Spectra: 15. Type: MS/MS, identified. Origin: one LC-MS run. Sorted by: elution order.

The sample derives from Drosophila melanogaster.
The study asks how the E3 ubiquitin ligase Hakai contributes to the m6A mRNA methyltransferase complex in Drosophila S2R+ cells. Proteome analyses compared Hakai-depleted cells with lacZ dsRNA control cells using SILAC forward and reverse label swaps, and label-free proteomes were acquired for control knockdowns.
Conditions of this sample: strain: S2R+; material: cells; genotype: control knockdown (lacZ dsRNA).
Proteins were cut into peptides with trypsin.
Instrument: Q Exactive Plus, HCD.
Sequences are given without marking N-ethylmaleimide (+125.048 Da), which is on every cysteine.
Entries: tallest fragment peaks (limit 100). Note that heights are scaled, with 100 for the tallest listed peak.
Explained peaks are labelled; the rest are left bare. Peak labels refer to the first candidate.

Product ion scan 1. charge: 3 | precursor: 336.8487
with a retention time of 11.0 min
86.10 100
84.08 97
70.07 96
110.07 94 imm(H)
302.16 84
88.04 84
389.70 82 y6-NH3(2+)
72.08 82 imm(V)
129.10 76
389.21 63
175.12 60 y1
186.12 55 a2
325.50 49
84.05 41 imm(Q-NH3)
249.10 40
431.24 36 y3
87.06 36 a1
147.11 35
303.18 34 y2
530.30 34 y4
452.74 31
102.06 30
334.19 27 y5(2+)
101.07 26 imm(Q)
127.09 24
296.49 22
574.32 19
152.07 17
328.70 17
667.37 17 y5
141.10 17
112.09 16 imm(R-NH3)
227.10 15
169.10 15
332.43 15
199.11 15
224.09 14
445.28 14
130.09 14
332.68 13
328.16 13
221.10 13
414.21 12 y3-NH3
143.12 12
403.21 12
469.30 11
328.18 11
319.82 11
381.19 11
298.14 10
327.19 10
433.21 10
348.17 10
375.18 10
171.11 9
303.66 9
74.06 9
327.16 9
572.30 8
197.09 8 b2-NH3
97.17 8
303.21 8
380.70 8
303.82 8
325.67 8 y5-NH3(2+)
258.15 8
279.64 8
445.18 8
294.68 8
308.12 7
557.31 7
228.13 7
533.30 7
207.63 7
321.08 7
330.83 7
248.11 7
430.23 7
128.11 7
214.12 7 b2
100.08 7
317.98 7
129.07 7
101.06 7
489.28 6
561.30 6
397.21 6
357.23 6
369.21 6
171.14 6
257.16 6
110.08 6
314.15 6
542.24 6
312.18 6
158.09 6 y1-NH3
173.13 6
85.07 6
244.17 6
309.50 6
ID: NVQHVQQR - 99%
PTMs: none
Calculated mass: 1007.5261 Da
Error: -1.8 ppm
Explained intensity: 32%
Stretches of unproven order: N1-V2

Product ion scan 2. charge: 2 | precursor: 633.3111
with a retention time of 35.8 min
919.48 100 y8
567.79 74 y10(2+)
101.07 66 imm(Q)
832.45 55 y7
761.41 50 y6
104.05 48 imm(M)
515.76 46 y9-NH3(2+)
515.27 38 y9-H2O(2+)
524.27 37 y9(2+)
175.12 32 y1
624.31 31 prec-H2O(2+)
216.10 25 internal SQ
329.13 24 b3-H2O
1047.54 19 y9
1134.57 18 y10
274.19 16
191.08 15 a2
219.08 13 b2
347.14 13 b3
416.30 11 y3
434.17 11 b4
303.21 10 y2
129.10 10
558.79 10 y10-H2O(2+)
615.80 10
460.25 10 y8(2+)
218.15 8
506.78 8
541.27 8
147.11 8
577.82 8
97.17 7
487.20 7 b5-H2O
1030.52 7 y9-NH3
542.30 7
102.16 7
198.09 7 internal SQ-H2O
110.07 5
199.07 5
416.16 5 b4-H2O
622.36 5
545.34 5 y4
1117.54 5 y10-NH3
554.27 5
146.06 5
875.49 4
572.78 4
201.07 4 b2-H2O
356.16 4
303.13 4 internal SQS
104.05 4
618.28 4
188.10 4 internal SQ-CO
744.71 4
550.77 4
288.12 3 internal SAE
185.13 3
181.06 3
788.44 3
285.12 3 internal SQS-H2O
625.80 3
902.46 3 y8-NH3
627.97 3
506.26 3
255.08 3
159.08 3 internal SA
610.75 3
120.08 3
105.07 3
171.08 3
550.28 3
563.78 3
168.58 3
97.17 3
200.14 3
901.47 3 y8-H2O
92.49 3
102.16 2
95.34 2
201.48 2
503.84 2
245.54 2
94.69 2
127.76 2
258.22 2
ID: MSQSAESEIKR - 99%
PTMs: none
Calculated mass: 1264.6082 Da
Error: -0.4 ppm
Explained intensity: 79%
Protein's organism: Drosophila melanogaster
Stretches of unproven order: E6-S7

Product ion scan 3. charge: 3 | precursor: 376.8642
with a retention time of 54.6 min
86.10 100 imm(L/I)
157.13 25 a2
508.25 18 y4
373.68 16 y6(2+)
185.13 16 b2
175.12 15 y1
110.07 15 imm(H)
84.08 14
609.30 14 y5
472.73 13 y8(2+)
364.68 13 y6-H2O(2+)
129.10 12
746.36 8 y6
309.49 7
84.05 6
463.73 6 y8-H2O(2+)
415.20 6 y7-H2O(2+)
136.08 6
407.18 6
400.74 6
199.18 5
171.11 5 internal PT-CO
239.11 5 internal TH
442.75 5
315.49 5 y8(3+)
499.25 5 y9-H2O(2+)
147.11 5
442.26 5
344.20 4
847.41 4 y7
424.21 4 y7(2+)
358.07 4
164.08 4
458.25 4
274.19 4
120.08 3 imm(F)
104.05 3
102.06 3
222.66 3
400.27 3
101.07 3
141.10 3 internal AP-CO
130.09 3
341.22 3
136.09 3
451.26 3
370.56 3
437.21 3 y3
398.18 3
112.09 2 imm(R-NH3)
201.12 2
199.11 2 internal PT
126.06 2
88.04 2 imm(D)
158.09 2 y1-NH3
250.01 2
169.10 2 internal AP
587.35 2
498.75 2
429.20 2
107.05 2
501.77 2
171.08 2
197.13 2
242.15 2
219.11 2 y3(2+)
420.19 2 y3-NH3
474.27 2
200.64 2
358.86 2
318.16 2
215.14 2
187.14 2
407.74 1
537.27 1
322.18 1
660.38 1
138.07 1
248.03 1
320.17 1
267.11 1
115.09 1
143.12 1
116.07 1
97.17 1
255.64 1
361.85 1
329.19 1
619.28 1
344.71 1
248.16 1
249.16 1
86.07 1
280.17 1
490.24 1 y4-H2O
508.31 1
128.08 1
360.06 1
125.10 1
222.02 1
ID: IAPTHTAFDR - 99%
PTMs: none
Calculated mass: 1127.5724 Da
Error: -1.4 ppm
Explained intensity: 62%
Stretches of unproven order: I1-A2, F8-D9

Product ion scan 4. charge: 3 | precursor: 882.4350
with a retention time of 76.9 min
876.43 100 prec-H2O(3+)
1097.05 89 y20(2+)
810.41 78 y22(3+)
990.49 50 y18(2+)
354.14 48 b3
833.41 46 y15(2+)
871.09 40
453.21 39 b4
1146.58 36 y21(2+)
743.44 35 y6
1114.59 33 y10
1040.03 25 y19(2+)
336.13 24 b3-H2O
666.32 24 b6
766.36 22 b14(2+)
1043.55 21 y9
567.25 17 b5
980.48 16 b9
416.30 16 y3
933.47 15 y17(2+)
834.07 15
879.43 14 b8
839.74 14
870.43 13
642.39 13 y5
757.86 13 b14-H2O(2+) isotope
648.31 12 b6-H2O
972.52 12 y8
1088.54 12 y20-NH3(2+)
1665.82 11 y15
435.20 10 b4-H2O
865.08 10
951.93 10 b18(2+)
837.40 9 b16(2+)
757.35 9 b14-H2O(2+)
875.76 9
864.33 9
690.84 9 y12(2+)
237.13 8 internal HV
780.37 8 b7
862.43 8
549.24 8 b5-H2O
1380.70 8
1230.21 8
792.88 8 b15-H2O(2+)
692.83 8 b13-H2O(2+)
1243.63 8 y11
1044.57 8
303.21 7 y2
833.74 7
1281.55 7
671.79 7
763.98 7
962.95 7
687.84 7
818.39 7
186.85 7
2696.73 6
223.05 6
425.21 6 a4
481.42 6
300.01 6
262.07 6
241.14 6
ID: ESHVNVNVTPTSHEAANDTPEIRK - 99%
PTMs: none
Calculated mass: 2644.2841 Da
Error: -0.4 ppm
Explained intensity: 80%
Stretches of unproven order: E1-S2, P10-S12, N17-D18, P20-E21, R23-K24

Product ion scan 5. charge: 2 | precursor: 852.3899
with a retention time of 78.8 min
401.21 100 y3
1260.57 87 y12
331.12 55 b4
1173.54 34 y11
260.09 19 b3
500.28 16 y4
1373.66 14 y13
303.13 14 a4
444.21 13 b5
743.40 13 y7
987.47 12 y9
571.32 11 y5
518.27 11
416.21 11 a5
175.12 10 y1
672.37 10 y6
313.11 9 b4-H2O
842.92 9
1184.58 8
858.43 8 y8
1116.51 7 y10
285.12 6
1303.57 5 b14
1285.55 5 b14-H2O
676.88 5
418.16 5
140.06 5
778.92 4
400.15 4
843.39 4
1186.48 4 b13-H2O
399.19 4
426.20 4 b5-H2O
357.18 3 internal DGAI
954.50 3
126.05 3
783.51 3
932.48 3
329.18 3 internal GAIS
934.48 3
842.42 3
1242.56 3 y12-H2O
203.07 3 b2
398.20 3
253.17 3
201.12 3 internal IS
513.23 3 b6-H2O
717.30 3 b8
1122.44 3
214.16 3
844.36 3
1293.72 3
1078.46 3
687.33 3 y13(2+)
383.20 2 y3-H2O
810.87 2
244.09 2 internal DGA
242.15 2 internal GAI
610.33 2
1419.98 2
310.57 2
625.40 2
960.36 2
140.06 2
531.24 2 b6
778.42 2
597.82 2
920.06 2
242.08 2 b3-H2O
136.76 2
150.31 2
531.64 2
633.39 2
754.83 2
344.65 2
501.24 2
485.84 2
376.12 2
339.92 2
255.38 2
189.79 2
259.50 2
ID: SDGAISGEEDATAVPER - 99%
PTMs: none
Calculated mass: 1702.7646 Da
Error: +0.4 ppm
Explained intensity: 76%
Protein's organism: Drosophila melanogaster
Stretches of unproven order: S1-D2, P15-E16

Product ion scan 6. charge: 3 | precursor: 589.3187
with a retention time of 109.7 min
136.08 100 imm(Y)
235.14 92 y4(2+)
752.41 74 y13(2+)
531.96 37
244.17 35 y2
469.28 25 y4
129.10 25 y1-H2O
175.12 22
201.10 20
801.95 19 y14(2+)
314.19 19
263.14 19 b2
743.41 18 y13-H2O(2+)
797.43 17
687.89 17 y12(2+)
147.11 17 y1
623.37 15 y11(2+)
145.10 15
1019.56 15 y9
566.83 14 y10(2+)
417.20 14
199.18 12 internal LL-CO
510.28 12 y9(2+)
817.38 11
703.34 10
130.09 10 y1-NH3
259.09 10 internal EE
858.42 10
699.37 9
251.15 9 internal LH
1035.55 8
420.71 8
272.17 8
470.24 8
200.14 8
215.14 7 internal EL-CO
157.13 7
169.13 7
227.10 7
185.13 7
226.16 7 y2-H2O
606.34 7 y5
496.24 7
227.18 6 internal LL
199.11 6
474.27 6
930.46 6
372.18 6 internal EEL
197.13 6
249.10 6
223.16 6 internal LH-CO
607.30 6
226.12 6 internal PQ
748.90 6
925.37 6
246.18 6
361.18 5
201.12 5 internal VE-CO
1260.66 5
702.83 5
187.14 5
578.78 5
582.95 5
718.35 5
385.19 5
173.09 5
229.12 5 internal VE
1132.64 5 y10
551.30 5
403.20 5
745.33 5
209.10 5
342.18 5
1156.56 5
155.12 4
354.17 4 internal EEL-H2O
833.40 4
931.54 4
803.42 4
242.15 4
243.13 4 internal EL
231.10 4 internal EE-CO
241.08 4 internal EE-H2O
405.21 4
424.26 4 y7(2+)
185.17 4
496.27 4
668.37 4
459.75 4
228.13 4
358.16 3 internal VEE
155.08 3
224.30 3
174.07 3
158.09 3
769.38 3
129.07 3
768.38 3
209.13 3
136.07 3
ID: YVEELLGDKLHPQPK - 99%
PTMs: none
Calculated mass: 1764.9410 Da
Error: -3.8 ppm
Explained intensity: 58%
Protein's organism: Drosophila melanogaster
Stretches of unproven order: G7-D8, K9-L10, P12-Q13

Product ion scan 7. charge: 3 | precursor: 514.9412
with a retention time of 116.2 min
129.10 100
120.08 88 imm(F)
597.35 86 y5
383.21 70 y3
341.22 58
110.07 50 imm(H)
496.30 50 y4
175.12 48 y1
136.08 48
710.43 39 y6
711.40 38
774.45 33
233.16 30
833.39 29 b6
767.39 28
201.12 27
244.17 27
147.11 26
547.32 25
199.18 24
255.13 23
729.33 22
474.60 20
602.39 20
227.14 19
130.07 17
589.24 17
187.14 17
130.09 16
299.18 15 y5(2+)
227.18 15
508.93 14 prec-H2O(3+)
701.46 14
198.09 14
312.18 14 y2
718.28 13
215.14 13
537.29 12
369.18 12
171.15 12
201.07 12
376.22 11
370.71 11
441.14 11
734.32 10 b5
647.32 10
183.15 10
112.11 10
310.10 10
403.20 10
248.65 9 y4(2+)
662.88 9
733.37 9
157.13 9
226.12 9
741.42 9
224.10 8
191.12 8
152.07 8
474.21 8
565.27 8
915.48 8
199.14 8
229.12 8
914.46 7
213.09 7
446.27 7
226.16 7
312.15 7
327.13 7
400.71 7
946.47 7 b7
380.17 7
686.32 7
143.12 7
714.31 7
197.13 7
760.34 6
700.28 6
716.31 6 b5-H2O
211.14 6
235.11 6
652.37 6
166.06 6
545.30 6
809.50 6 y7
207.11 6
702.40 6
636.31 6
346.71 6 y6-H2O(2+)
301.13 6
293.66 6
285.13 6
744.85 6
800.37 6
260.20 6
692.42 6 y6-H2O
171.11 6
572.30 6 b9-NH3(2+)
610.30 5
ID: FKECTVLTIAHR - 99%
PTMs: only the fixed ones
Calculated mass: 1541.8024 Da
Error: -0.4 ppm
Explained intensity: 33%
Stretches of unproven order: F1-T5
Likely co-fragmented peptide: GWRDVDVEDCAR (3+), giving 474.21 y3; 589.24 y4; 718.28 y5; 729.33 b6

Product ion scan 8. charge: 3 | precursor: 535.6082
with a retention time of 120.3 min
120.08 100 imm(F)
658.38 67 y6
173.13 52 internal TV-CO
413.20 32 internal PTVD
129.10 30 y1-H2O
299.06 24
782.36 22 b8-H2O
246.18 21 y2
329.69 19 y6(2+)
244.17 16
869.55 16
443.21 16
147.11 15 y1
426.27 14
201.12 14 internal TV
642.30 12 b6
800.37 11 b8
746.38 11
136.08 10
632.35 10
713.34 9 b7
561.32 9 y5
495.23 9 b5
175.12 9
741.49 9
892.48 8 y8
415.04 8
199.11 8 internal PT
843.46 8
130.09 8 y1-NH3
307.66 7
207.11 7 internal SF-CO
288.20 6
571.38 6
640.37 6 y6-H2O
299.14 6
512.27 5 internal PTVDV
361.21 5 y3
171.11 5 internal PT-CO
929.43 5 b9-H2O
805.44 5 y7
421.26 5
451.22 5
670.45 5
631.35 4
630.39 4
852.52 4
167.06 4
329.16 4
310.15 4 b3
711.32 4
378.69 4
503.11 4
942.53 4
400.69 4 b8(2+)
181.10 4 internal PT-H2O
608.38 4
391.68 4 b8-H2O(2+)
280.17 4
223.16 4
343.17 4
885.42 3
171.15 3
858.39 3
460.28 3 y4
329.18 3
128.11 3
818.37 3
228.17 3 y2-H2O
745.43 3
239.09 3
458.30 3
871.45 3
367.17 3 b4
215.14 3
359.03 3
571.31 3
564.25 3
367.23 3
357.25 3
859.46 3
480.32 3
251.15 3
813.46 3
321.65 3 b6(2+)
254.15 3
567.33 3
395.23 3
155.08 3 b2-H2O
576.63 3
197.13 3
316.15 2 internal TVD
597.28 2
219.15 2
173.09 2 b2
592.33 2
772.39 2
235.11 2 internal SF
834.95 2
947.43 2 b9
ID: ATHGQFASFPTVDVK - 99%
PTMs: none
Calculated mass: 1603.7995 Da
Error: +2.1 ppm
Explained intensity: 61%
Protein's organism: Drosophila melanogaster
Stretches of unproven order: A1-T2
Likely co-fragmented peptide: HGLIPNLLDSGSKPR (3+), giving 175.12 y1; 421.26 b4; 631.35 y6; 632.35 b6; 745.43 b7; 746.38 y7; 859.46 y8

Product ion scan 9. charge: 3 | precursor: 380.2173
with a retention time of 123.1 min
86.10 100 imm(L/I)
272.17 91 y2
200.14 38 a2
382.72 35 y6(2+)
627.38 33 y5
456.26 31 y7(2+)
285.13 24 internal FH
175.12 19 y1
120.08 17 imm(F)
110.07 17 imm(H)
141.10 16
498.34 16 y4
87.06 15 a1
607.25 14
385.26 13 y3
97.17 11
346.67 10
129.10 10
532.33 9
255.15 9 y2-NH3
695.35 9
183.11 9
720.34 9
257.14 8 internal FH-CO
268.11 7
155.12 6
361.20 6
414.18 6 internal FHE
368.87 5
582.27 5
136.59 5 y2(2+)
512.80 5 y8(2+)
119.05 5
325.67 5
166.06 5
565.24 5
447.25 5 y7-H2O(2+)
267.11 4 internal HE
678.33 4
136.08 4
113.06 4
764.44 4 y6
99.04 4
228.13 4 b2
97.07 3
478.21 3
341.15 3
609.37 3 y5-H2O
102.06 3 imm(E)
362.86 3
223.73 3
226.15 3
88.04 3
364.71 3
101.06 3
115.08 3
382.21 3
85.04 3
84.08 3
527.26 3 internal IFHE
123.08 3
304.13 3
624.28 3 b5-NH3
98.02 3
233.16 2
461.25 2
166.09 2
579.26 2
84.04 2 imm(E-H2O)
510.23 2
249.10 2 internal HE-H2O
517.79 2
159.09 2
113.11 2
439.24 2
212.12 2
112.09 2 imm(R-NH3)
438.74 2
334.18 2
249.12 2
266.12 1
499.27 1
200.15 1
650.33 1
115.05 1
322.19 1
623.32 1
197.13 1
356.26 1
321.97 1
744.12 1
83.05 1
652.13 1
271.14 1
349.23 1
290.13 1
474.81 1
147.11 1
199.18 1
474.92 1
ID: NIFHEIIPR - 99%
PTMs: none
Calculated mass: 1137.6295 Da
Error: +0.5 ppm
Explained intensity: 66%
Protein's organism: Drosophila melanogaster
Stretches of unproven order: none

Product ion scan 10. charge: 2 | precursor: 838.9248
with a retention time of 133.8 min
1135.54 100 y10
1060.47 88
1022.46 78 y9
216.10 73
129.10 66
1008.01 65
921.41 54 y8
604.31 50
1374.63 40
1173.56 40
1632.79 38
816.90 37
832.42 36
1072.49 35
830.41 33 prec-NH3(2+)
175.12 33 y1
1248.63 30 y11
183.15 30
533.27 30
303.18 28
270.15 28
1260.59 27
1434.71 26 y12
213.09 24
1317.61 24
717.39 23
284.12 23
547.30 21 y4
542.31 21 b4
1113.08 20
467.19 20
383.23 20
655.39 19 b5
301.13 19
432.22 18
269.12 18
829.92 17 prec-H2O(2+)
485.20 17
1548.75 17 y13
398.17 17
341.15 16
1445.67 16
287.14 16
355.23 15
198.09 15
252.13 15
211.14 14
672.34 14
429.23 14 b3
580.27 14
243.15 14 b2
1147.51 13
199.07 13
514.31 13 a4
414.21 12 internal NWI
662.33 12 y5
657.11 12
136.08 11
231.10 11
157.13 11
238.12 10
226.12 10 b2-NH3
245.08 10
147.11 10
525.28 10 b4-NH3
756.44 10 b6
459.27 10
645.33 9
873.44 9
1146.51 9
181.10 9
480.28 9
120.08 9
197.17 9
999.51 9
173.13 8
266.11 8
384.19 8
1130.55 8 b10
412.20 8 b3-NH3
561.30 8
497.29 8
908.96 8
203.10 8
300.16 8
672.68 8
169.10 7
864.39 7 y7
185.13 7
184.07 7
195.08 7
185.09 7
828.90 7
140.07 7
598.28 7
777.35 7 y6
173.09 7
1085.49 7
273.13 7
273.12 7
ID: KNWILTGSDDMQIR - 99%
PTMs: none
Calculated mass: 1675.8352 Da
Error: -0.1 ppm
Explained intensity: 29%
Protein's organism: Drosophila melanogaster
Stretches of unproven order: M11-I13
Likely co-fragmented peptide: ETAGGSLCDLATEQR (2+), giving 231.10 b2; 303.18 y2; 432.22 y3; 533.27 y4; 604.31 y5; 717.39 y6; 832.42 y7; 1060.47 y8; 1173.56 y9; 1260.59 y10; 1317.61 y11; 1374.63 y12; 1445.67 y13

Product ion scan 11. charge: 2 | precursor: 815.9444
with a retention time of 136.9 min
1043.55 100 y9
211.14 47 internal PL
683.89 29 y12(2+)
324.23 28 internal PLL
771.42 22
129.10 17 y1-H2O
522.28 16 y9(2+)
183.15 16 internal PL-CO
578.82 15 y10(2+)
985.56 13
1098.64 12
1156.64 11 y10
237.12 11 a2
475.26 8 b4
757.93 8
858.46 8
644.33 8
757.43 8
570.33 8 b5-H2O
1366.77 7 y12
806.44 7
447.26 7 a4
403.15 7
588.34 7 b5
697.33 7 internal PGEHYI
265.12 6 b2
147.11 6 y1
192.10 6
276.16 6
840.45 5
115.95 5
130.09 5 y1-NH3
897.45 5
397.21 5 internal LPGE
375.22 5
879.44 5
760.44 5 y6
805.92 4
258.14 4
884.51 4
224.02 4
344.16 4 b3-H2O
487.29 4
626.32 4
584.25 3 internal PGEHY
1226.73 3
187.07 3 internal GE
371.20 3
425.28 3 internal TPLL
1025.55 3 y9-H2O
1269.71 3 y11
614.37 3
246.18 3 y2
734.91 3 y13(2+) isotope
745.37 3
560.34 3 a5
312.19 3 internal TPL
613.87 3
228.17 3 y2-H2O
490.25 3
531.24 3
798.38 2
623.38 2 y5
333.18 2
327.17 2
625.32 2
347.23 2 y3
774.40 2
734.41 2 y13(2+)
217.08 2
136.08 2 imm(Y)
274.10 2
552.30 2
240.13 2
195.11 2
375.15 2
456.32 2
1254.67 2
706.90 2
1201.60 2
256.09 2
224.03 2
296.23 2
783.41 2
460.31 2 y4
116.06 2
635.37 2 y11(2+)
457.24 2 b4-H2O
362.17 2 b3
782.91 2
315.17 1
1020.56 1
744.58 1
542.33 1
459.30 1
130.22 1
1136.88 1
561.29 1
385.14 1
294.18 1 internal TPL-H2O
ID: YTPLLPGEHYITVK - 99%
PTMs: none
Calculated mass: 1629.8766 Da
Error: -1.5 ppm
Explained intensity: 64%
Stretches of unproven order: P6-E8

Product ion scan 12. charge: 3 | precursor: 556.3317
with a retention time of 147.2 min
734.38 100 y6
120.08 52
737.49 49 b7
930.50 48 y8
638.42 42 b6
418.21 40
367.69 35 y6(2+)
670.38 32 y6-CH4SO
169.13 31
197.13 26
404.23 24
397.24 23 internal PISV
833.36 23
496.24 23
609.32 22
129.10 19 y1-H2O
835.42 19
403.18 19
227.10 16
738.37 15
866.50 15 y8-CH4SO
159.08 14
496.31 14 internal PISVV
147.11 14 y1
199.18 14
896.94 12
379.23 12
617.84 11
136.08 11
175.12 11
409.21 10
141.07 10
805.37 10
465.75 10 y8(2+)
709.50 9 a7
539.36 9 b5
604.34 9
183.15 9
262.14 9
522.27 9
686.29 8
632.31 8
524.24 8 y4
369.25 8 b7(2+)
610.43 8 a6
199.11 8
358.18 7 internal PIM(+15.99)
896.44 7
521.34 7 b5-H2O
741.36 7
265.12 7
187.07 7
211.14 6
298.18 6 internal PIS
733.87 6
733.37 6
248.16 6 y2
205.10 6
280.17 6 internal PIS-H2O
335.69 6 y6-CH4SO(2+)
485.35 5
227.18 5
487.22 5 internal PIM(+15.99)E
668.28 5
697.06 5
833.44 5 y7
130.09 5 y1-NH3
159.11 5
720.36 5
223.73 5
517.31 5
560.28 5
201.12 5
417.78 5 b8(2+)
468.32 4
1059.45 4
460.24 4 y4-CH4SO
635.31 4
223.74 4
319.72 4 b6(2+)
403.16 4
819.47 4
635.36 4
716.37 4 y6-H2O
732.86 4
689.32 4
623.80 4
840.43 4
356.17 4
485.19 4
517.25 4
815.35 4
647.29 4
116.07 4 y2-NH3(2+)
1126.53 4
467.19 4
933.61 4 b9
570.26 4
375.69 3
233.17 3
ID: KIPISVVPVPIM(+15.99)ETK - 99%
PTMs: oxidation on M12
Calculated mass: 1665.9739 Da
Error: -0.4 ppm
Explained intensity: 44%
Protein's organism: Drosophila melanogaster
Stretches of unproven order: K1-S5, P10-I11, M12-E13
Likely co-fragmented peptide: GEFAHSGFPEISFDK (3+), giving 187.07 b2; 262.14 y2; 409.21 y3; 496.24 y4; 609.32 y5; 686.29 b7; 738.37 y6; 833.36 b8; 835.42 y7; 1059.45 b10; 1126.53 y10

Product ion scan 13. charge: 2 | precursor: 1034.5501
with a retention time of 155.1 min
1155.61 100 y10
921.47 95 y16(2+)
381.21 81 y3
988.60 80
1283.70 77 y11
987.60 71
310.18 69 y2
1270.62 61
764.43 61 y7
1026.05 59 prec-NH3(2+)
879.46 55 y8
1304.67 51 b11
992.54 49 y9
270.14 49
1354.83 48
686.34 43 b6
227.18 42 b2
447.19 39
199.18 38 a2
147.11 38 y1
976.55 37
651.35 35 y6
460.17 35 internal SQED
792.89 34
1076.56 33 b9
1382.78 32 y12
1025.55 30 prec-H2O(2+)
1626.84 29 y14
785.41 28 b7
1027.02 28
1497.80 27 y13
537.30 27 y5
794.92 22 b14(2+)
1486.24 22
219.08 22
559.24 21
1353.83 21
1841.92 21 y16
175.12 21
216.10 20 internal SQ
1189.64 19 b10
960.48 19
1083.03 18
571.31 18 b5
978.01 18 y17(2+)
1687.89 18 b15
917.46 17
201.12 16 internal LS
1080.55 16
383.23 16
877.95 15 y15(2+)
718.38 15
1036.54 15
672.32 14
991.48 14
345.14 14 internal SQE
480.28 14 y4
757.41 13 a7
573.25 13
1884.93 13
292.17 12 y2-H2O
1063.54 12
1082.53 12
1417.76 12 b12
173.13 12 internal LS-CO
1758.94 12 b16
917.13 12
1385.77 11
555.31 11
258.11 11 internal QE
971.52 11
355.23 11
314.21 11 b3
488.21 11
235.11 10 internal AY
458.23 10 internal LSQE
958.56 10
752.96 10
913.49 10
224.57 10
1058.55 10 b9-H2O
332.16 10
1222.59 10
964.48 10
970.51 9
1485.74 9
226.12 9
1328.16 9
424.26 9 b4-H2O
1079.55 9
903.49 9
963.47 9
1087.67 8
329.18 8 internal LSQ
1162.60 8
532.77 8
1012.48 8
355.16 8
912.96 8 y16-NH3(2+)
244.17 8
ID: ILSQEDVKYLDINGVAYK - 99%
PTMs: none
Calculated mass: 2067.0888 Da
Error: -1.5 ppm
Explained intensity: 60%
Protein's organism: Drosophila melanogaster
Stretches of unproven order: none

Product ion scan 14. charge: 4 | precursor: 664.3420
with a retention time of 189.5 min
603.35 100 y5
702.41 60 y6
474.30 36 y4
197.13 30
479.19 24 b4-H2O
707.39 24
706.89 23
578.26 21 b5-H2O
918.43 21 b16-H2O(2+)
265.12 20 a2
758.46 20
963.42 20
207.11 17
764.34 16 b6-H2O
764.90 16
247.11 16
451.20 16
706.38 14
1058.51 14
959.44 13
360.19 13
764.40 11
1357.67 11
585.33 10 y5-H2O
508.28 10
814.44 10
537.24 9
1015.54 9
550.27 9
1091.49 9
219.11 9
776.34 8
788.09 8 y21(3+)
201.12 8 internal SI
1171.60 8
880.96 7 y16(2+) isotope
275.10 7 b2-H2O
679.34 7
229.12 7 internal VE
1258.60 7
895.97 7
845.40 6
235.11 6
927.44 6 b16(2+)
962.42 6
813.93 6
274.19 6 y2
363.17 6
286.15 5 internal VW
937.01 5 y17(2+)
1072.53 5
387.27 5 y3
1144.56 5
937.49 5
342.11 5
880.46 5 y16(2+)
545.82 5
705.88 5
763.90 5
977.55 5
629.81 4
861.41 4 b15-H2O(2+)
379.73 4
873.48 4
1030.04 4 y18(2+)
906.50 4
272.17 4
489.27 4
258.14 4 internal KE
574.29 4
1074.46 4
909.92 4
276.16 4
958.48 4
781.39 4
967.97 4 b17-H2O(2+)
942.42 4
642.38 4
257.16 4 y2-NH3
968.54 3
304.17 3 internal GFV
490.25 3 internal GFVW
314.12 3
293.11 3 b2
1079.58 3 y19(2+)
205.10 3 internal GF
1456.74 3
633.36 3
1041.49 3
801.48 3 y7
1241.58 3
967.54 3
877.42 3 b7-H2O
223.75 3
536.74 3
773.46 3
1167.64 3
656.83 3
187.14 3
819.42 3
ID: EYGFVWIGKDKETGENVVESIVR - 99%
PTMs: none
Calculated mass: 2653.3388 Da
Error: +0.0 ppm
Explained intensity: 45%
Protein's organism: Drosophila melanogaster
Stretches of unproven order: E1-Y2, G3-F4, G8-N16, V22-R23

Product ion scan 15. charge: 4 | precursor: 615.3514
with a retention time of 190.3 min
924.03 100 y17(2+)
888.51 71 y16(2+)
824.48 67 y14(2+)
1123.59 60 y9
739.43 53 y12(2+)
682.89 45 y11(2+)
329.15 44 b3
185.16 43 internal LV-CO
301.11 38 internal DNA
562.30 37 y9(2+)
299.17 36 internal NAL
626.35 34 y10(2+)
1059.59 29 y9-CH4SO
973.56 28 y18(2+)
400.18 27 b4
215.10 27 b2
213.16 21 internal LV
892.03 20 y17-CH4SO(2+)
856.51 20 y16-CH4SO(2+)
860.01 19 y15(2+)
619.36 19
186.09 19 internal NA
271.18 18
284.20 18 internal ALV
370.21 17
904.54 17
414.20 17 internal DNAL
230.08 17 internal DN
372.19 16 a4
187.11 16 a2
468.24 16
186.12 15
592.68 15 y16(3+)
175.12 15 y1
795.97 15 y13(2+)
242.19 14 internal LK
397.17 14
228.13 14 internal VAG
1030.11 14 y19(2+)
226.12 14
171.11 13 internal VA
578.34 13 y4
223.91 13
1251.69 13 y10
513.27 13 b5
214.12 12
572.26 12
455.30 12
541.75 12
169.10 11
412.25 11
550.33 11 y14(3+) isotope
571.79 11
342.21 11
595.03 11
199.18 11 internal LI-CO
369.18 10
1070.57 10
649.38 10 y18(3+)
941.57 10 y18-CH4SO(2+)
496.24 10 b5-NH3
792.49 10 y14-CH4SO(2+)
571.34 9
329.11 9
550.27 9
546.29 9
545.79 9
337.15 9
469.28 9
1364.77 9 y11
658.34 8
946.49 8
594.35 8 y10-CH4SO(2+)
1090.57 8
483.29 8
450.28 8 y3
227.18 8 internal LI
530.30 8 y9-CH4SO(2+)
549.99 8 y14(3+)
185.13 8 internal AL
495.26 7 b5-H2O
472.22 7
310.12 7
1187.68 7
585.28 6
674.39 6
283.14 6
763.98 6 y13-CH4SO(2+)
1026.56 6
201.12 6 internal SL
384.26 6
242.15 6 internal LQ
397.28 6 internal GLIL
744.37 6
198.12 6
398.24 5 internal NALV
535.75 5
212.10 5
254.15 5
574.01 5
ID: VDNALVAGAGLILKPTM(+15.99)SLQFKR - 99%
PTMs: oxidation on M17
Calculated mass: 2457.3778 Da
Error: -0.5 ppm
Explained intensity: 73%
Stretches of unproven order: V1-D2, P15-L19, F21-K22